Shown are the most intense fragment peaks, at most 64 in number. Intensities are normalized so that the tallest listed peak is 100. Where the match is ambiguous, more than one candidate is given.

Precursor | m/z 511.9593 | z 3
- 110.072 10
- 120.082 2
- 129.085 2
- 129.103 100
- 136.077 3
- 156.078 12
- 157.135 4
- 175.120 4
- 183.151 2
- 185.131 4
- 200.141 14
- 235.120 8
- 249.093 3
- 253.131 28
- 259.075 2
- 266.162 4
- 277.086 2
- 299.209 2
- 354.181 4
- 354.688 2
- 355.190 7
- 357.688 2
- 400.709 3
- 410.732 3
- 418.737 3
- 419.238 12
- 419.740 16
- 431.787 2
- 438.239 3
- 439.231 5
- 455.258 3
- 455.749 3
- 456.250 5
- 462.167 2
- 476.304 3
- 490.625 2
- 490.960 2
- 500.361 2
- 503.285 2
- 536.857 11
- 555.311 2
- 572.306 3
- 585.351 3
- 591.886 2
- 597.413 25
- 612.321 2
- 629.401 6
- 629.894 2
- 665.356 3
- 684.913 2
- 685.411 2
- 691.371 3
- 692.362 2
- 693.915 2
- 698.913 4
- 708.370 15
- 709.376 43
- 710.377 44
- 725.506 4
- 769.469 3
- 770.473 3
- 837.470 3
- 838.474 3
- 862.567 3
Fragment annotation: 175.120 y1; 500.361 y4; 597.413 y5; 299.209 y5^2; 725.506 y6; 862.567 y7; 431.787 y7^2; 536.857 y9^2; 629.401 y11^2; 693.915 y12^2; 277.086 b2; 462.167 b4; 684.913 y12-H2O^2; 685.411 y12-NH3^2; 259.075 b2-H2O; 249.093 a2; 490.625 precursor-CH4SO^3; 110.072 imm(H); 490.960 precursor-CH4SO^3 iso1
Putative peptide: M(+15.99)EGQPIHKPVLLR, 0.99
PTMs: oxidation on M1
Calculated mass: 1532.8497 Da
Precursor mass error: +4.1 ppm
Bonds covered: 8 of 12
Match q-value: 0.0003

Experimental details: Digestion enzyme: trypsin. Spectra were recorded on Orbitrap Exploris 480 using HCD fragmentation.